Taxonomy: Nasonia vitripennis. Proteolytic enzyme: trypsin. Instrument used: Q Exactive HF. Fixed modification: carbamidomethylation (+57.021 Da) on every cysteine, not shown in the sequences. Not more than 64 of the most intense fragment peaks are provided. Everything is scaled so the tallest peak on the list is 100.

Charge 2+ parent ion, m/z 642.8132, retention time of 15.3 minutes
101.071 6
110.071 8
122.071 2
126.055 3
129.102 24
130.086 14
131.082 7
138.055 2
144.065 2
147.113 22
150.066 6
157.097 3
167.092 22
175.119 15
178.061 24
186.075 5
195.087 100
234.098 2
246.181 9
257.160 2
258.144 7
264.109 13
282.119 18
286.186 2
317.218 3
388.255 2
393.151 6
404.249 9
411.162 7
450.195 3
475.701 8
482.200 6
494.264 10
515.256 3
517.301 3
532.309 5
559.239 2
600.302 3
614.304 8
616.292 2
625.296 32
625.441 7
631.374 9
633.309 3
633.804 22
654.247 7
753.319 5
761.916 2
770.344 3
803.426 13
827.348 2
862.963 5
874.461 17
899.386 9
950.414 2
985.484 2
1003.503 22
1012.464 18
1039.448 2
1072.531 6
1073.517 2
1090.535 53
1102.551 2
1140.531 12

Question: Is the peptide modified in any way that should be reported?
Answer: Negative.

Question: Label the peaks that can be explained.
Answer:
y1 +K 147.113
y2 +V 246.181
y3 +A 317.218
y4 +S 404.249
y5 +Q 532.309
y6 +V 631.374
y8 +GD 803.426
y9 +A 874.461
y10 +E 1003.503
y11 +S 1090.535
y12++ +H 614.304
b2 +GH 195.087
b3 +S 282.119
b4 +E 411.162
b5 +A 482.200
b7 +GD 654.247
b8 +V 753.319
b11 +QSA 1039.448
y1-H2O 129.102
y1-NH3 130.086
y11-H2O 1072.531
y11-NH3 1073.517
b3-H2O 264.109
b4-H2O 393.151
b10-H2O++ 475.701
a2 167.092
parent-H2O++ 633.804
internal SAV 258.144
imm. Q 101.071
imm. H 110.071

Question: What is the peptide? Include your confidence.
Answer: GHSEAGDVQSAVK (confident)

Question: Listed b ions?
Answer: b2, b3, b4, b5, b7, b8 and b11.